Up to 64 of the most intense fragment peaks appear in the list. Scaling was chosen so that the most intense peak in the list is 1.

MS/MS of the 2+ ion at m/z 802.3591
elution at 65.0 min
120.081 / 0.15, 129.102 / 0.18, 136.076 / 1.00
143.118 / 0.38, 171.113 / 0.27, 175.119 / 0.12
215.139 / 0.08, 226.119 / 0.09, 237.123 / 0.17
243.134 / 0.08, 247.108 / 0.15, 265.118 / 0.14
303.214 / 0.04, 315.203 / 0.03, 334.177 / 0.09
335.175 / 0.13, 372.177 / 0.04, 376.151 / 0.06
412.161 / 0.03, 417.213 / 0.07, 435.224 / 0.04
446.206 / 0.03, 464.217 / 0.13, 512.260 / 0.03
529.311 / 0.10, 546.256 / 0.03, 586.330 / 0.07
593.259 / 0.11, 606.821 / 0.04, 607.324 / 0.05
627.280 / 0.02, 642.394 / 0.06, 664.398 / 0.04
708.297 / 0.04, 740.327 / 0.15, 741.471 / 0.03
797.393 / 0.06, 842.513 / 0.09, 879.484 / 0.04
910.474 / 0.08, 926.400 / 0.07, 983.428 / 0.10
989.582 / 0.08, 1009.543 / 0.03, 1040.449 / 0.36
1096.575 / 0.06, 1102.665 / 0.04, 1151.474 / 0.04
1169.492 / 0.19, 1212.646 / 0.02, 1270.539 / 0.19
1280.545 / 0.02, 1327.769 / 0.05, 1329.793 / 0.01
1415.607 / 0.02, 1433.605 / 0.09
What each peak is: 335.18 y3 +GMK; 464.22 y4 +E; 593.26 y5 +E; 740.33 y6 +F; 926.40 y7 +W; 983.43 y8 +G; 1040.45 y9 +G; 1169.49 y10 +E; 1270.54 y11 +T; 1433.61 y12 +Y; 171.11 b2 +AV; 334.18 b3 +Y; 435.22 b4 +T; 129.10 y1-H2O; 446.21 y4-H2O; 1151.47 y10-H2O; 708.30 y12-H2O^2; 417.21 b4-H2O; 546.26 b5-H2O; 143.12 a2; 237.12 internal-YT-CO; 247.11 internal-YT-H2O; 265.12 internal-YT; 120.08 imm. F; 136.08 imm. Y
Candidate: AVYTEGGWFEEGMK, 0.99
Modifications: none
Molecular formula: C73H102N16O23S
Calculated mass: 1602.7024 Da
Explained intensity: 73%
Bond coverage: 10 of 13
Source protein: Lethal(3)malignant brain tumor-like protein 2 (L3mbtl2, P59178)
Residues: 420-433
Taxon: Mus musculus
Measured neutral mass: 1602.704 Da

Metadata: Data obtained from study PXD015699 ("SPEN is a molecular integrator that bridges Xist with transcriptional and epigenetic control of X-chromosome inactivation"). The sample was sourced from Mus musculus. Recorded for this sample: material: nuclear extract; extract: GFP-trap immunoprecipitate. Proteins were proteolysed with trypsin. Mass spectrometer Q Exactive HF-X, fragmentation HCD.